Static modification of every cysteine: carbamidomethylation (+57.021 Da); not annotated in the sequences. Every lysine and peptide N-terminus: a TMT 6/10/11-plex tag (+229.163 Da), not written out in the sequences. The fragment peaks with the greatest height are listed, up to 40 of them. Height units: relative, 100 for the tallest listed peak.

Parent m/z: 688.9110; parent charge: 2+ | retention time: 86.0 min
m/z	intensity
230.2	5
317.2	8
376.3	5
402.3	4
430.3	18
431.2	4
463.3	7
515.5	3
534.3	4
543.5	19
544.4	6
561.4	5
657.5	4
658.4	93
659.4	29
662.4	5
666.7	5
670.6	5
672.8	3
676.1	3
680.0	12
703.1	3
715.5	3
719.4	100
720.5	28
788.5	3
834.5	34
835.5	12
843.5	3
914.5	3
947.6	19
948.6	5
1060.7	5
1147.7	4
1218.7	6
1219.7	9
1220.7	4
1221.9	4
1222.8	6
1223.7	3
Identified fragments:
y1 +K	376.3
y2 +S	463.3
y3 +A	534.3
y5 +GA	662.4
y6 +G	719.4
y7 +N[Deamidated]	834.5
y8 +I	947.6
y9 +I	1060.7
b1 +S	317.2
b2 +I	430.3
b3 +I	543.5
b4 +N[Deamidated]	658.4
b5 +G	715.5
b7 +GA	843.5
b8 +A	914.5
a2	402.3
a3	515.5
precursor-H2O 2+	680.0
b2 isotope	431.2
b3 isotope	544.4
b4 isotope	659.4
y6 isotope	720.5
y7 isotope	835.5
y8 isotope	948.6
Call: SIIN[Deamidated]GGAASK - 0.98
Mods: deamidation on N4; Molecular formula: C54[13C]8H107N13[15N]2O19; Calculated mass: 1375.8077 Da; Mass error: -0.2 ppm; Matched intensity: 85%; Bonds covered: 8 of 9; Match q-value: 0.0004; Protein: Partitioning defective 3 homolog (PARD3, Q8TEW0); Species: Homo sapiens; Precursor neutral mass: 1375.807 Da

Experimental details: Sample from Homo sapiens. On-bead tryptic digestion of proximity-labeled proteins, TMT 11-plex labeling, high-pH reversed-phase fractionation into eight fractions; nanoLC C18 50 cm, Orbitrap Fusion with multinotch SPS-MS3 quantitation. Cleaved with trypsin. Note that the data were acquired on Orbitrap Fusion with CID fragmentation. Fragment masses are of low resolution, good to about 0.5 m/z.